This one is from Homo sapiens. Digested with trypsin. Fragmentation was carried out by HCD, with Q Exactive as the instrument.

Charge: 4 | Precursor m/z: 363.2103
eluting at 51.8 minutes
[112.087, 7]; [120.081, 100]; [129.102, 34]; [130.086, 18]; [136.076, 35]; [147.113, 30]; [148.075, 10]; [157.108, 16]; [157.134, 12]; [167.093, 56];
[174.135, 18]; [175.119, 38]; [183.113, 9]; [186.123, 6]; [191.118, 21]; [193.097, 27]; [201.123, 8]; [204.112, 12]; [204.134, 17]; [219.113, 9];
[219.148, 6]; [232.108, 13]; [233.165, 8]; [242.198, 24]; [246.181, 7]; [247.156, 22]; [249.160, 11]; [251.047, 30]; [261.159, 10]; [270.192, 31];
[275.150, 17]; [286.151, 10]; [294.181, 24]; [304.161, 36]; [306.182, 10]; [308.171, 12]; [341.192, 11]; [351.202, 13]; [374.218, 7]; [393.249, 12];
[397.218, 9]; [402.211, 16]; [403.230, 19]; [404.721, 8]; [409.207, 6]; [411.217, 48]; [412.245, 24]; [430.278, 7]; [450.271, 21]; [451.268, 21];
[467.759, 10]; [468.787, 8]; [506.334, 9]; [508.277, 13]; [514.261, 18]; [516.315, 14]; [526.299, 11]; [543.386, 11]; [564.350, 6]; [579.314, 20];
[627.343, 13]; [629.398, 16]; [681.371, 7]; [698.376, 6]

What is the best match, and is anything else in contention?
RIEDIH[+57.0215]LLVER (high)

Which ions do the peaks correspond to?
411.217 b6++; 175.119 y1; 304.161 y2; 270.192 b2; 412.245 y6++; 242.198 a2; 191.118 b3-H2O++; 403.230 y3; 514.261 b4; 402.211 b6-H2O++; 629.398 y5; 157.108 y1-H2O; 516.315 y4; 627.343 b5; 351.202 y8+++; 526.299 y8++; 467.759 b7++; 286.151 y2-H2O; 468.787 y7++; 112.087 Imm-R-NH3